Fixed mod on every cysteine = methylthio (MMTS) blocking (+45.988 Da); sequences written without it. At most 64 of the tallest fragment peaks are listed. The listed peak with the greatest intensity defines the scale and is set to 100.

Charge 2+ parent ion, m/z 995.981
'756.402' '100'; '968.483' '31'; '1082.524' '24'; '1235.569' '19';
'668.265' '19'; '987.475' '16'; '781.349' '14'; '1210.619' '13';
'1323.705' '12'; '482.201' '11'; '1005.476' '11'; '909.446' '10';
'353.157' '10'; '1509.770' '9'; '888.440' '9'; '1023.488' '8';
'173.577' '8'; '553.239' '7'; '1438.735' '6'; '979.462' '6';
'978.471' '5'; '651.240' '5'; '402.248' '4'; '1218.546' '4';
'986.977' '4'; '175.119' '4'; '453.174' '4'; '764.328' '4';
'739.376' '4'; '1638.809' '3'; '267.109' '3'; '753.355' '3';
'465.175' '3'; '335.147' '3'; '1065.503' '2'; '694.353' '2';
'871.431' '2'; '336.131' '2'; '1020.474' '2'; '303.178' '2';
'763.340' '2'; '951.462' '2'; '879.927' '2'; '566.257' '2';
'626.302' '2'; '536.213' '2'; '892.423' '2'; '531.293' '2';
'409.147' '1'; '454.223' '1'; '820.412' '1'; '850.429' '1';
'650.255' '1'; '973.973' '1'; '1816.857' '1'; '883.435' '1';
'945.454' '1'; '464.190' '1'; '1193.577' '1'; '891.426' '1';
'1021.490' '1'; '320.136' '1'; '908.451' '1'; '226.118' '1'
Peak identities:
- y1, 175.119
- y2, 303.178
- y3, 402.248
- y4, 531.293
- y6, 756.402
- y7, 871.431
- y8, 968.483
- y9, 1082.524
- y10, 1210.619
- y11, 1323.705
- y12, 1438.735
- y13, 1509.770
- y14, 1638.809
- y15²⁺, 888.440
- y16²⁺, 945.454
- b3, 353.157
- b4, 482.201
- b5, 553.239
- b6, 668.265
- b7, 781.349
- b8, 909.446
- b9, 1023.488
- b11, 1235.569
- b16, 1816.857
- y6-NH3, 739.376
- y8-NH3, 951.462
- y9-NH3, 1065.503
- y15-NH3²⁺, 879.927
- b3-H2O, 335.147
- b3-NH3, 336.131
- b4-H2O, 464.190
- b4-NH3, 465.175
- b5-NH3, 536.213
- b6-H2O, 650.255
- b6-NH3, 651.240
- b7-H2O, 763.340
- b7-NH3, 764.328
- b8-H2O, 891.426
- b8-NH3, 892.423
- b9-H2O, 1005.476
- b11-NH3, 1218.546
- a7, 753.355
- parent-H2O²⁺, 986.977
- parent-NH3²⁺, 987.475
- int PQ, 226.118
- int HE, 267.109
- int HEAD, 453.174
Best hit: TNHEADLKNPDPQEVQR (confidence 0.99)
Modified residues: none
Molecular formula: C82H131N27O31
Calculated monoisotopic mass: 1989.9504 Da
Observed mass: 1989.947 Da
Order not fixed by the main ion series: P12-Q13

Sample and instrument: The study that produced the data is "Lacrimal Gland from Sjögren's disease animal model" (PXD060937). Sample species: Mus musculus. Experimental condition: material: lacrimal gland; strain: BALB/c; health: healthy control; time: 38 weeks of age; extract: urea lysate, S-Trap tryptic digest. For digestion, trypsin was used. Mass spectrometer: Orbitrap Fusion ETD. Fragmentation method: HCD.